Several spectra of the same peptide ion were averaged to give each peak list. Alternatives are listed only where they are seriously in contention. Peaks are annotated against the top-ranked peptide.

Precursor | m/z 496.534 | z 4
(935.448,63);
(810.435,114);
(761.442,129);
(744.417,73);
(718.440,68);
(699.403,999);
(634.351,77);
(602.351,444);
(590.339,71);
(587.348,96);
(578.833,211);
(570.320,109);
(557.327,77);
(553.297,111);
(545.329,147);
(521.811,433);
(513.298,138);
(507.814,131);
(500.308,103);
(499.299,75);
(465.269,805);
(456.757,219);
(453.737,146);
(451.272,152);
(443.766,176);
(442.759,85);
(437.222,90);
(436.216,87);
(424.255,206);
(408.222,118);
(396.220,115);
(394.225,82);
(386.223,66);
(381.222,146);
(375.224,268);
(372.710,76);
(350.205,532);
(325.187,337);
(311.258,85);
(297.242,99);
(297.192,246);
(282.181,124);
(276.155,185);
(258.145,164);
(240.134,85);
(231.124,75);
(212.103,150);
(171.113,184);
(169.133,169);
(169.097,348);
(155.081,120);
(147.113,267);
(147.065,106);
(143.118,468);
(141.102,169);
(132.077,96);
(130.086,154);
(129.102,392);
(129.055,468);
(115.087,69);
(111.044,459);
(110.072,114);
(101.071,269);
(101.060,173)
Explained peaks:
imm(Q)	101.071
imm(H)	110.072
y(1)-H2O	129.102
y(1)-NH3	130.086
int PA-CO	141.102
int GI-CO	143.118
y(1)	147.113
int PG	155.081
int PA	169.097
int GI	171.113
int PGG	212.103
y(2)-H2O	258.145
y(2)	276.155
int PAL	282.181
int PGGI	325.187
y(7)++	350.205
b(6)-NH3++	372.710
y(3)	375.224
b(6)++	381.222
b(10)+++	386.223
int HQK	394.225
int PALN	396.220
int PGGIV	424.255
b(3)	437.222
b(8)-NH3++	456.757
b(8)++	465.269
b(9)-NH3++	513.298
b(9)++	521.811
y(5)	545.329
int PGGIVE	553.297
b(10)-NH3++	570.320
b(10)++	578.833
y(6)	602.351
b(11)-NH3++	634.351
y(7)	699.403
b(6)-NH3	744.417
b(6)	761.442
y(8)-NH3	810.435
Best match: [Carbamyl]-KHQKPVPALNQPGGIVEK
How sure: 0.55
Other contenders: K[Carbamyl]HQKPVPALNQPGGIVEK - 0.25; KHQK[Carbamyl]PVPALNQPGGIVEK - 0.20
Same sequence; the site is what is uncertain.
Source protein: Large ribosomal subunit protein uL24 (rplX, P60624)
Position in protein: 44-61
Protein's organism: Escherichia coli

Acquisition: Derived from Escherichia coli. Spectra were acquired by HCD fragmentation.